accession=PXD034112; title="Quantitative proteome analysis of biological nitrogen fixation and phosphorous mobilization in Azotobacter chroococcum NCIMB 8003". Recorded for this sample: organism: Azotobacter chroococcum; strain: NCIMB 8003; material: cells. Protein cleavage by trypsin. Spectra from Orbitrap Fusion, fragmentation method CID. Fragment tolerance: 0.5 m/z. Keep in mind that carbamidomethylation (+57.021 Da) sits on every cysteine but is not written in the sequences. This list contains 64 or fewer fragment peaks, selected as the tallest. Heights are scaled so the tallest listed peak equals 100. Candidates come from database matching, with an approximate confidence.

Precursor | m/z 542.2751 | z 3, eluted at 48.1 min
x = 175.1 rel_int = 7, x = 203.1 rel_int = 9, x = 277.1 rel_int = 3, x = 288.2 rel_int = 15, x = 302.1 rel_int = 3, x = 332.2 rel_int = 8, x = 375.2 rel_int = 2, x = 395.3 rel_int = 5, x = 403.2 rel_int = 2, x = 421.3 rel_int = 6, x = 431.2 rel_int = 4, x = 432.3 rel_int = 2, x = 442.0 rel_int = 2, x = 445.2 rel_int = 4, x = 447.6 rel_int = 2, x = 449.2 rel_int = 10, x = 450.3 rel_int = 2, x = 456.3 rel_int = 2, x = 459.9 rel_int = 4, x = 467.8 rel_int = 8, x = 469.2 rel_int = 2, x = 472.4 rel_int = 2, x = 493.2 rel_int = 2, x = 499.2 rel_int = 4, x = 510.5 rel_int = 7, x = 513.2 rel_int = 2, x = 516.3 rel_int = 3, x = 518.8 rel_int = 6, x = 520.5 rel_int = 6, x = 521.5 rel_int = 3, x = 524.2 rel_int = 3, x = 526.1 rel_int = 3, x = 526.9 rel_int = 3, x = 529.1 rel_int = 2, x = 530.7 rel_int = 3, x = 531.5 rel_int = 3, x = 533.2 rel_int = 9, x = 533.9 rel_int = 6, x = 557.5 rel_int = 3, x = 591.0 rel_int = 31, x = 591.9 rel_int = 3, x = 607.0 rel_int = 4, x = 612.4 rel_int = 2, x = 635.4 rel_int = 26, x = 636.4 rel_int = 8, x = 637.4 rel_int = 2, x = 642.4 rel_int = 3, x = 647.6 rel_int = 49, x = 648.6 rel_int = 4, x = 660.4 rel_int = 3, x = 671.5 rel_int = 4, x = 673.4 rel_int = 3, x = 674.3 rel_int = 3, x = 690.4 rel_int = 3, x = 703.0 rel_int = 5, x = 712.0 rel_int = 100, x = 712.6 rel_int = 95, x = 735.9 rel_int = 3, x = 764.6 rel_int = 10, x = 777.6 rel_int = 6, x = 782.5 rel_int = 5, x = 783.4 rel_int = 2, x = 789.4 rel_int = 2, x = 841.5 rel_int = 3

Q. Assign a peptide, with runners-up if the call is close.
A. AMEIVYEEDELKR
Conf.: firm
Other candidates: n/a

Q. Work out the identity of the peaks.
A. b2 at 203.1, b3 at 332.2, b4 at 445.2, y9 2+ at 591.0, y10 2+ at 647.6, y5 at 660.4, y11 2+ at 712.0, y6 at 789.4

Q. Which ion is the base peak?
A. The peak at m/z 712.0 is assigned to y11 2+, which represents the last 11 residues (EIVYEEDELKR), charge 2+.

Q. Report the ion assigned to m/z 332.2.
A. The ion b3 accounts for m/z 332.2: the first 3 residues (AME), charge 1+.

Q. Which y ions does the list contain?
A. y5, y6, y9, y10 and y11.